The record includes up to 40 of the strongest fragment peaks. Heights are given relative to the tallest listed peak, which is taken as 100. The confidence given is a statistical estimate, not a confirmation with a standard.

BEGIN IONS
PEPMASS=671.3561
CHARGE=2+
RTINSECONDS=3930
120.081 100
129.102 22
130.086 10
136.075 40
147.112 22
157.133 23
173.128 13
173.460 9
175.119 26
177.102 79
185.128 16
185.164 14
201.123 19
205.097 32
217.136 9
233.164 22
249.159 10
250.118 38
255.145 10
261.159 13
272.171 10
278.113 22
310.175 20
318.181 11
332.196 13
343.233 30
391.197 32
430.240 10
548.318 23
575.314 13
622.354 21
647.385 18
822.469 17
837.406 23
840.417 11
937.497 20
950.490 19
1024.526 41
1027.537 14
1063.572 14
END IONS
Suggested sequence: GFLSDSIAQIYK
Conf.: almost certain, 99%
Also possible: none close
Mods: none
Precursor error: +0.0 ppm
Matched intensity: 60%
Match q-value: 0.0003
Neutral mass: 1340.698 Da
Labelled peaks: [(120.08, "imm(F)"), (129.10, "y1-H2O"), (130.09, "y1-NH3"), (136.08, "imm(Y)"), (147.11, "y1"), (157.13, "int IA-CO"), (173.13, "int LS-CO"), (177.10, "a2"), (185.13, "int IA"), (201.12, "int LS"), (205.10, "b2"), (233.16, "int FL-CO"), (261.16, "int FL"), (310.18, "y2"), (318.18, "b3"), (622.35, "y5"), (822.47, "y7"), (937.50, "y8"), (1024.53, "y9")]

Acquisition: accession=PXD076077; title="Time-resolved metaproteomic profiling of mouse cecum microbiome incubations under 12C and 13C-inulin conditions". Proteins were proteolysed with trypsin. Peptides were fragmented with HCD and the spectra were recorded on Orbitrap Fusion.